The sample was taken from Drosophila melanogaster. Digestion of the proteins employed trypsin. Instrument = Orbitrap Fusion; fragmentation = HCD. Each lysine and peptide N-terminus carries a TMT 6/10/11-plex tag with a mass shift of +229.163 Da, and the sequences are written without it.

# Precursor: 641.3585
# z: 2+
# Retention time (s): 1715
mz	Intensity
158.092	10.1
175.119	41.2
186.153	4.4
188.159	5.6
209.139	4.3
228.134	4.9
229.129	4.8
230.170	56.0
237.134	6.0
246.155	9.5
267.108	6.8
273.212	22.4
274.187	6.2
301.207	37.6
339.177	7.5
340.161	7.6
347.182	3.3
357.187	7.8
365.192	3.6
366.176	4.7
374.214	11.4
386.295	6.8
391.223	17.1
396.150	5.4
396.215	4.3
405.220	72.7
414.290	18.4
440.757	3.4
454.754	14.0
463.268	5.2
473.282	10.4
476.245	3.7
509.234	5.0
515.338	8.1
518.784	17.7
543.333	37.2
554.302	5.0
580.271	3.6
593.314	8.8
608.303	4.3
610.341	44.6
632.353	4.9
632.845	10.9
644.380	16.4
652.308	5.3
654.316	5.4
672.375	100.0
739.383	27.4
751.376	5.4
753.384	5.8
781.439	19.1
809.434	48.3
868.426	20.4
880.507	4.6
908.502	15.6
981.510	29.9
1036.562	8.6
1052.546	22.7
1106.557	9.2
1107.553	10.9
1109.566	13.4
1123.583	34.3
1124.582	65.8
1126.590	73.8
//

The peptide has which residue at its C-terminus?
Arginine, R.

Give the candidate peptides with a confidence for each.
ALEEHVQAR [99%]

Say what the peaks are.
{"175.12": "y1", "246.16": "y2", "374.21": "y3", "473.28": "y4", "610.34": "y5", "739.38": "y6", "868.43": "y7", "981.51": "y8", "301.21": "b1", "414.29": "b2", "543.33": "b3", "672.38": "b4", "809.43": "b5", "405.22": "b5 2+", "908.50": "b6", "454.75": "b6 2+", "1036.56": "b7", "518.78": "b7 2+", "554.30": "b8 2+", "158.09": "y1-NH3", "229.13": "y2-NH3", "357.19": "y3-NH3", "593.31": "y5-NH3", "396.22": "b5-H2O 2+", "273.21": "a1", "386.30": "a2", "515.34": "a3", "644.38": "a4", "781.44": "a5", "880.51": "a6", "632.35": "p-H2O 2+", "632.85": "p-NH3 2+", "209.14": "int HV-CO", "228.13": "int VQ", "237.13": "int HV", "267.11": "int EH", "365.19": "int HVQ", "366.18": "int EHV", "396.15": "int EEH", "509.23": "int LEEH", "230.17": "tag ion"}

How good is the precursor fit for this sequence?
From the calculated m/z, 641.3593, an error of -1.2 ppm follows.

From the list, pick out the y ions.
y1, y2, y3, y4, y5, y6, y7 and y8.

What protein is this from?
Microtubule-associated protein futsch (futsch, Q9W596), residues 5214 to 5222.